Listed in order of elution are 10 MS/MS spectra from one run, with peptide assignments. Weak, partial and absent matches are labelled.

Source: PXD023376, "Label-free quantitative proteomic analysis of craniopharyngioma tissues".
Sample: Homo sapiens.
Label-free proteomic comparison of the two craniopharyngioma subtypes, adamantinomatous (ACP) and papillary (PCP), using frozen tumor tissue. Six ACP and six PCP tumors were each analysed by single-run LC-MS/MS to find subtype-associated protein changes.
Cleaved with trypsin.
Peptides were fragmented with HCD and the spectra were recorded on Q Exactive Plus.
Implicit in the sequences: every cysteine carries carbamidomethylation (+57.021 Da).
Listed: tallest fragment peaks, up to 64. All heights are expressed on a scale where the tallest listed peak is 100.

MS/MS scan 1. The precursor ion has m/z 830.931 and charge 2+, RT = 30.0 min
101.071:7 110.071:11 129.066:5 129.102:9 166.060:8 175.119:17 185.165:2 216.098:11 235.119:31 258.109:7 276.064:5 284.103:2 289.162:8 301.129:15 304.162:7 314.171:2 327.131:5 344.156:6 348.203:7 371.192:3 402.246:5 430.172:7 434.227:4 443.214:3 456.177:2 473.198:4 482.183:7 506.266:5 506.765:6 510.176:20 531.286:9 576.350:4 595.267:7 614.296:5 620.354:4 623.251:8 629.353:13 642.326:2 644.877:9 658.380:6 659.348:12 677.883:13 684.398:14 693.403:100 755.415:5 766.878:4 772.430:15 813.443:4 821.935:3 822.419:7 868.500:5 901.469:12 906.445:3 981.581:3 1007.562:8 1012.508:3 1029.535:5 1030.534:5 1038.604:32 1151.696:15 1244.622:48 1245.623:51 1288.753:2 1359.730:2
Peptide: CDPHIGLLHR(me2)GTEK (0.85)
Matched intensity: 40%
Backbone bonds with an ion: 8 of 13
Observed mass: 1659.847 Da
Residues the ladder does not order: C1-D2, H9-R10, G11-K14
Explained peaks:
110.071 → Imm-H
129.102 → y1-H2O
276.064 → b2
348.203 → internal PHI
434.227 → y4
482.183 → a4
510.176 → b4
576.350 → y10++
644.877 → y11++
684.398 → y12-H2O++
693.403 → y12++
755.415 → y6
821.935 → parent-H2O++
822.419 → parent-NH3++
868.500 → y7
906.445 → b8
981.581 → y8
1038.604 → y9
1151.696 → y10
1288.753 → y11

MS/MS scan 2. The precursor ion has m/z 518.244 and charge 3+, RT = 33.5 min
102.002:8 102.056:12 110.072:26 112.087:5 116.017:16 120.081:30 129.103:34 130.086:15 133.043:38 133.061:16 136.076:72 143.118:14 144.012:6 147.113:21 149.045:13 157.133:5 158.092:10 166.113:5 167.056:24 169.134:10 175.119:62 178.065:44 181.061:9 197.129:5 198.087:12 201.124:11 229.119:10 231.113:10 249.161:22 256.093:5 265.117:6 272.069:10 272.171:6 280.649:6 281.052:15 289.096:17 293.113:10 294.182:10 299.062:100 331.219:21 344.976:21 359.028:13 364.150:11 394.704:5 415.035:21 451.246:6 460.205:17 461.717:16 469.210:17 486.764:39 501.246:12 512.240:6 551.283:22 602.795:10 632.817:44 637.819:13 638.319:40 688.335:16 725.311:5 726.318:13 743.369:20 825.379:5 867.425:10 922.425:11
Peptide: CQYEALVENN(deam)RR (0.95)
Matched intensity: 35%
Backbone bonds with an ion: 8 of 11
Observed mass: 1551.710 Da
Residues the ladder does not order: C1-Q2, V7-E8, N9-N10
Explained peaks:
102.056 → Imm-E
112.087 → Imm-R-NH3
133.043 → a1
136.076 → Imm-Y
158.092 → y1-NH3
166.113 → y2++
175.119 → y1
272.069 → b2-NH3
280.649 → y4++
289.096 → b2
331.219 → y2
364.150 → internal YEA
394.704 → y6++
451.246 → y7++
486.764 → y8++
512.240 → parent-H2O+++
551.283 → y9++
632.817 → y10++
688.335 → y11-NH3++

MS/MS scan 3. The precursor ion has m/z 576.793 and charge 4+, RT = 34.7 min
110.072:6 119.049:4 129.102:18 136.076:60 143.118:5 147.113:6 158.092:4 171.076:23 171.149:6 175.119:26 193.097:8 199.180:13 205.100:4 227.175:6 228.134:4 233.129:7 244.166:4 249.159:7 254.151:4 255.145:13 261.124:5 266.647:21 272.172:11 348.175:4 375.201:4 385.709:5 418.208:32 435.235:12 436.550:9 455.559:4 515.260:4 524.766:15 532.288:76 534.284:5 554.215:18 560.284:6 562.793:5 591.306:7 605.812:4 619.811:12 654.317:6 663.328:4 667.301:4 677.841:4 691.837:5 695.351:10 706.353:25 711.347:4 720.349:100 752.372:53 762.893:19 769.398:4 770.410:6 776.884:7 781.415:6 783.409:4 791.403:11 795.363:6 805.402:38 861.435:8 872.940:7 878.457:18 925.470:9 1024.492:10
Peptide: STVGALYAVGGMDAMKGTTTIEK with an M+3 precursor (0.80)
Observed mass: 2303.143 Da (M+3 peak)
Explained peaks:
129.102 → y1-H2O
136.076 → Imm-Y
147.113 → y1
171.076 → b2-H2O
228.134 → internal VGA
654.317 → y12-H2O++
663.328 → y12++
691.837 → y13++
711.347 → y14-H2O++
720.349 → y14++
776.884 → b16++

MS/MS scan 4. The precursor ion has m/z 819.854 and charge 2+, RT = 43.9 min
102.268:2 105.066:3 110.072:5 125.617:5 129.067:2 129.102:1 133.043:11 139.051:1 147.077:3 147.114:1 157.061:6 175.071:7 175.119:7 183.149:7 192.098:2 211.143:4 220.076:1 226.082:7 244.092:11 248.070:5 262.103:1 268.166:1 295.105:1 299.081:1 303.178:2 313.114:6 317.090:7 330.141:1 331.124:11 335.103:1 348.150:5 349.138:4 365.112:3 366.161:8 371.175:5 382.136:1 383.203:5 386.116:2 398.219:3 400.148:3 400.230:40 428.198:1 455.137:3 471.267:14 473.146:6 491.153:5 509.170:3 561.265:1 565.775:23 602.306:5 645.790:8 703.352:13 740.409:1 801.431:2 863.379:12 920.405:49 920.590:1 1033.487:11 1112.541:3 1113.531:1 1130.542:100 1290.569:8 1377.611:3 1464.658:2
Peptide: SSSSCPLGCTMAPGAR (0.99)
Matched intensity: 84%
Backbone bonds with an ion: 13 of 15
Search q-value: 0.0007
Observed mass: 1637.693 Da
Residues the ladder does not order: G14-A15
Explained peaks:
129.067 → internal GA
133.043 → Imm-C(cam)
147.077 → a2
157.061 → b2-H2O
175.071 → b2
175.119 → y1
183.149 → internal PL-CO
211.143 → internal PL
220.076 → internal SC-CO
244.092 → b3-H2O
248.070 → internal SC
262.103 → b3
268.166 → internal PLG
303.178 → y3
317.090 → internal SSC-H2O
331.124 → b4-H2O
335.103 → internal SSC
349.138 → b4
371.175 → internal CPL
383.203 → y4-NH3
400.230 → y4
428.198 → internal CPLG
471.267 → y5
491.153 → b5-H2O
509.170 → b5
565.775 → y11++
602.306 → y6
645.790 → y12++
703.352 → y7
863.379 → y8
920.405 → y9
1033.487 → y10
1112.541 → y11-H2O
1113.531 → y11-NH3
1130.542 → y11
1290.569 → y12
1377.611 → y13

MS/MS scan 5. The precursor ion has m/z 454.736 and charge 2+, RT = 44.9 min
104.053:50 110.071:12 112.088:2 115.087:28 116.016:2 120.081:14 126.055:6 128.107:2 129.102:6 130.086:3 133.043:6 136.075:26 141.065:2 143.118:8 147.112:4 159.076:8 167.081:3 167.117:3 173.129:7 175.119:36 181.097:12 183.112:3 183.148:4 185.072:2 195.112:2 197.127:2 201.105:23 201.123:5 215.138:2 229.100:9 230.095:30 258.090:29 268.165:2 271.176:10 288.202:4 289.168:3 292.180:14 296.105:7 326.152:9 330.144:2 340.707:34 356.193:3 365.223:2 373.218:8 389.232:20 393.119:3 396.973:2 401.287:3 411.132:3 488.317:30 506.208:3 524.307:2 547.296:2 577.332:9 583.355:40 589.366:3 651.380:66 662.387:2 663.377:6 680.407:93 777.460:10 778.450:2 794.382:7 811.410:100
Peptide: PCYSILR (0.99)
Matched intensity: 42%
Backbone bonds with an ion: 6 of 6
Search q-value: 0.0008
Observed mass: 907.457 Da
Residues the ladder does not order: none
Explained peaks:
112.088 → Imm-R-NH3
133.043 → Imm-C(cam)
136.075 → Imm-Y
175.119 → y1
230.095 → a2
258.090 → b2
271.176 → y2-NH3
288.202 → y2
393.119 → internal CYS-H2O
401.287 → y3
411.132 → internal CYS
488.317 → y4
651.380 → y5
794.382 → y6-NH3
811.410 → y6

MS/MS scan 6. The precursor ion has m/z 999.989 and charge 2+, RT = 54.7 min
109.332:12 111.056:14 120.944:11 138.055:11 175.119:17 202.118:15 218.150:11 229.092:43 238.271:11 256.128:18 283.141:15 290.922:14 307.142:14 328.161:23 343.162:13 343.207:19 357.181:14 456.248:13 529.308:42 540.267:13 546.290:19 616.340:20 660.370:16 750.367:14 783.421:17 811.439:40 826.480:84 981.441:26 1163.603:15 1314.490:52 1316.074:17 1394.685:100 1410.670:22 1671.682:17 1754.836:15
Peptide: SRSSSVGSSSSYPISPAVSR with an M+1 precursor (0.90)
Matched intensity: 38%
Backbone bonds with an ion: 6 of 19
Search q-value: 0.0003
Observed mass: 1997.963 Da (M+1 peak)
Residues the ladder does not order: S1-V6, G7-S9, S10-Y12, P13-I14, P16-S19
Explained peaks:
175.119 → y1
256.128 → internal SPA
343.207 → y3-H2O
529.308 → y5
616.340 → y6
826.480 → y8
1163.603 → y11
1394.685 → y14

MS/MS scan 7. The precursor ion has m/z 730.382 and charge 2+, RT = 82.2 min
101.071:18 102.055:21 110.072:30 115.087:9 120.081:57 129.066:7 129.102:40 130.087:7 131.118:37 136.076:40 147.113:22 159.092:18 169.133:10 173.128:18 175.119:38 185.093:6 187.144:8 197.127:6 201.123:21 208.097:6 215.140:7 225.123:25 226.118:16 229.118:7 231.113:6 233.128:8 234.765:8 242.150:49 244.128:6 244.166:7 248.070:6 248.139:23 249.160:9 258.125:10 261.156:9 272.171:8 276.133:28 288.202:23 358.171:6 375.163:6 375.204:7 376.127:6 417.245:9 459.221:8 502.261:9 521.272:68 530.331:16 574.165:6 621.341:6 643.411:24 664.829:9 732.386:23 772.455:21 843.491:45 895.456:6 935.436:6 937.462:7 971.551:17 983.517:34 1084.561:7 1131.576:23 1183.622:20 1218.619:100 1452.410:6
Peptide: LQSCQAEIIELR (0.99)
Matched intensity: 38%
Backbone bonds with an ion: 10 of 11
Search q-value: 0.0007
Observed mass: 1458.749 Da
Residues the ladder does not order: L1-Q2
Explained peaks:
101.071 → Imm-Q
102.055 → Imm-E
175.119 → y1
225.123 → b2-NH3
242.150 → b2
288.202 → y2
376.127 → internal QSC
417.245 → y3
530.331 → y4
643.411 → y5
664.829 → y11-H2O++
772.455 → y6
843.491 → y7
971.551 → y8
1131.576 → y9
1218.619 → y10

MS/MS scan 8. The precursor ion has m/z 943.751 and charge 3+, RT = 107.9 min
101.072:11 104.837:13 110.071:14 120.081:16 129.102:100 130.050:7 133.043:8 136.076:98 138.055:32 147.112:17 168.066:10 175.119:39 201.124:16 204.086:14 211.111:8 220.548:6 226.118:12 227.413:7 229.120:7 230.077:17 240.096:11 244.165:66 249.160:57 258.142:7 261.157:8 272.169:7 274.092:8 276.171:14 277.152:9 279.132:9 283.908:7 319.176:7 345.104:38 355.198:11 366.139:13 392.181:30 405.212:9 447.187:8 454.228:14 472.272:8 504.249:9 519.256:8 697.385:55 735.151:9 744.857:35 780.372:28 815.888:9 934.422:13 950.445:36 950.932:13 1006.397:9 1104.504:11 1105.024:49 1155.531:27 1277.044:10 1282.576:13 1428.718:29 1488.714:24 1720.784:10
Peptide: EVFEN(deam)DPETDYFYPRYLDCINK with an M+1 precursor (0.50)
Observed mass: 2828.231 Da (M+1 peak)
Explained peaks:
120.081 → Imm-F
129.102 → y1-H2O
133.043 → Imm-C(cam)
136.076 → Imm-Y
147.112 → y1
201.124 → a2
211.111 → b2-H2O
229.120 → b2
261.157 → y2
392.181 → internal YLD
454.228 → y7-H2O++
744.857 → y11++
934.422 → y14++
1488.714 → y11

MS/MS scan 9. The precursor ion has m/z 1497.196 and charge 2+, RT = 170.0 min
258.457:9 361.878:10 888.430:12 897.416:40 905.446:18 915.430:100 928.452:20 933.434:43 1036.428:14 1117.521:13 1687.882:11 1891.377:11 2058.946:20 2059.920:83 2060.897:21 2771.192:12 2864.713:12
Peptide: LVYANECAN(deam)FTTNVSARFWLSDCPR with an M+1 precursor (0.20); LVYANECANFTTNVSARFWLSDCPR with an M+2 precursor (0.10); LVYAN(deam)ECANFTTNVSARFWLSDCPR with an M+1 precursor (0.05)
Either deamidation, or the instrument picked a heavier isotope.
Observed mass: 2992.377 Da (M+1 peak)
Explained peaks, taking the likeliest candidate:
905.446 → y15++
915.430 → y7-H2O
933.434 → y7
1036.428 → b9
2059.920 → b18

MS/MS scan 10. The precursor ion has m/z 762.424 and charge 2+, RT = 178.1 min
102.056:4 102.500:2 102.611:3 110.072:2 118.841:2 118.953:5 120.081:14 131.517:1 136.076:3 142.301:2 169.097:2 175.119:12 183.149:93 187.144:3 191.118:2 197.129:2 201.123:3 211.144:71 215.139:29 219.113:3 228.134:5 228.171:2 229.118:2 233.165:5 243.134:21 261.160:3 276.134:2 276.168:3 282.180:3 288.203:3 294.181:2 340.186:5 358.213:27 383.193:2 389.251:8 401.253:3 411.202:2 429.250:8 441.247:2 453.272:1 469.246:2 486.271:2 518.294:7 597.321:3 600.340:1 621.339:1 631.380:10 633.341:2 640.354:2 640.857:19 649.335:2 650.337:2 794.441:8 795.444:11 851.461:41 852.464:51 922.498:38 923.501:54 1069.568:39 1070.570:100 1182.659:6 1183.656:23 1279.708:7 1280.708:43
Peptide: no peptide assigned
Observed mass: 1522.833 Da